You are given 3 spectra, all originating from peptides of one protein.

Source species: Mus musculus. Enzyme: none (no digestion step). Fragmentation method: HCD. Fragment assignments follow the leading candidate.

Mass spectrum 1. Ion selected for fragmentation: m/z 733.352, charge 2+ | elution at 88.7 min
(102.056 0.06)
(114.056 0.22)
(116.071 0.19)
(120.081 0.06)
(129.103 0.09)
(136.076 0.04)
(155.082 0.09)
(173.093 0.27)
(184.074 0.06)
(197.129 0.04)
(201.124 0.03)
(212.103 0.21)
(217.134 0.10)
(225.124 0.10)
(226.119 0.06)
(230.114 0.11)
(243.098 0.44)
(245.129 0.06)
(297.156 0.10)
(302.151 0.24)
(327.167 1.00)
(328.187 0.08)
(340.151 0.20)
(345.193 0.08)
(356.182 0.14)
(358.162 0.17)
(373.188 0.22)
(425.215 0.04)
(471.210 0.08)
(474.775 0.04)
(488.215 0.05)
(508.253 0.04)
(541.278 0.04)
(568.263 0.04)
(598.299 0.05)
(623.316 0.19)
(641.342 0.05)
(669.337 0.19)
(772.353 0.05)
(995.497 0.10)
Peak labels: 116.071 -> y1 +P | 173.093 -> y2 +G | 230.114 -> y3 +G | 327.167 -> y4 +P | 623.316 -> y8 | 995.497 -> y12 | 114.056 -> b1 +(ac)-A | 243.098 -> b2 +E | 356.182 -> b3 +L | 471.210 -> b4 +D | 568.263 -> b5 +P | 772.353 -> b7 +FG | 155.082 -> y2-H2O | 212.103 -> y3-H2O | 328.187 -> a3 | 217.134 -> internal PF-CO | 226.119 -> internal GAP | 245.129 -> internal PF | 297.156 -> internal GAPA | 302.151 -> internal PFG | 340.151 -> internal ELD-H2O | 358.162 -> internal ELD | 373.188 -> internal PFGA | 541.278 -> internal PFGAPA | 102.056 -> immonium E | 120.081 -> immonium F
Peptide call: (ac)-AELDPFGAPAGAPGGP, 99%

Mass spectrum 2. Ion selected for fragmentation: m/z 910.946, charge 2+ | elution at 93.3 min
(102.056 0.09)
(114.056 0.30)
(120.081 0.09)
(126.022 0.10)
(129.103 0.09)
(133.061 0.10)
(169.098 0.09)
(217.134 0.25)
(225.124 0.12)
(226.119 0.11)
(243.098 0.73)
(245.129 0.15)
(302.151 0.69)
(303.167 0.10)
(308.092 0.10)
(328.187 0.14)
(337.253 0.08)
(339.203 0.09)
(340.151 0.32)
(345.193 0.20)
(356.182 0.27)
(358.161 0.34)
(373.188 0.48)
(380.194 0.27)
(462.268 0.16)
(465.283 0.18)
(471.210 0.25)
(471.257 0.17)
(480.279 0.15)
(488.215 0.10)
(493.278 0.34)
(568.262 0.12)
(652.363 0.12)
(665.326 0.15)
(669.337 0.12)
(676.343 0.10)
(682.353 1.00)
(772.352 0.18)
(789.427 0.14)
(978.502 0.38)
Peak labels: 133.061 -> y1 +N | 303.167 -> y3 +LG | 471.257 -> y5 +PA | 682.353 -> y8 +PGG | 978.502 -> y12 | 114.056 -> b1 +(ac)-A | 243.098 -> b2 +E | 356.182 -> b3 +L | 471.210 -> b4 +D | 568.262 -> b5 +P | 772.352 -> b7 +FG | 665.326 -> y8-NH3 | 328.187 -> a3 | 169.098 -> internal AP | 217.134 -> internal PF-CO | 226.119 -> internal GAP | 245.129 -> internal PF | 302.151 -> internal PFG | 339.203 -> internal GPAL | 340.151 -> internal ELD-H2O | 358.161 -> internal ELD | 373.188 -> internal PFGA | 380.194 -> internal PGGPA | 493.278 -> internal PGGPAL | 102.056 -> immonium E | 120.081 -> immonium F
Peptide call: (ac)-AELDPFGAPAGAPGGPALGN, 99%

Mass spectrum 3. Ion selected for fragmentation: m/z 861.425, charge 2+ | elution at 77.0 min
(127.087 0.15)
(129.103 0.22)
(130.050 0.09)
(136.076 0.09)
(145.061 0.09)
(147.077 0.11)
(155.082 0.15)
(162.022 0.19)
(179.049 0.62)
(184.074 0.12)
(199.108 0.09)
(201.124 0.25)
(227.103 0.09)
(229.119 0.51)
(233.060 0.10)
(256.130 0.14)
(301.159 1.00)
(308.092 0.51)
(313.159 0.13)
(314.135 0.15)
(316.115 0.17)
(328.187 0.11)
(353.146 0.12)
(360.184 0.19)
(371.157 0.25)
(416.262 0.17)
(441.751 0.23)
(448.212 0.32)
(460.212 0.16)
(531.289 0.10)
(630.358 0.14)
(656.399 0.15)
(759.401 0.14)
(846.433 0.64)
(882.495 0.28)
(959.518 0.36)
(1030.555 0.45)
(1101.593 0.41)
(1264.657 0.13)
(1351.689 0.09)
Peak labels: 147.077 -> y1 +Q | 416.262 -> y3 +RL | 531.289 -> y4 +D | 630.358 -> y5 +V | 759.401 -> y6 +E | 846.433 -> y7 +S | 959.518 -> y8 +I | 1030.555 -> y9 +A | 1101.593 -> y10 +A | 1264.657 -> y11 +Y | 1351.689 -> y12 +S | 155.082 -> b2 +GP | 256.130 -> b3 +T | 371.157 -> b4 +D | 130.050 -> y1-NH3 | 353.146 -> b4-H2O | 127.087 -> a2 | 314.135 -> internal PTD | 136.076 -> immonium Y
Peptide call: GPTDSYAAISEVDRLQ, 99%

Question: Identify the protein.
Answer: Clathrin light chain A (Clta, O08585).

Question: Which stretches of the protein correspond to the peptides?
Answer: AELDPFGAPAGAPGGP (2-17), AELDPFGAPAGAPGGPALGN (2-21), GPTDSYAAISEVDRLQ (88-103).

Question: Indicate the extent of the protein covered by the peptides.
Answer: Residues covered: 36; residues in the protein: 235; coverage: 15%.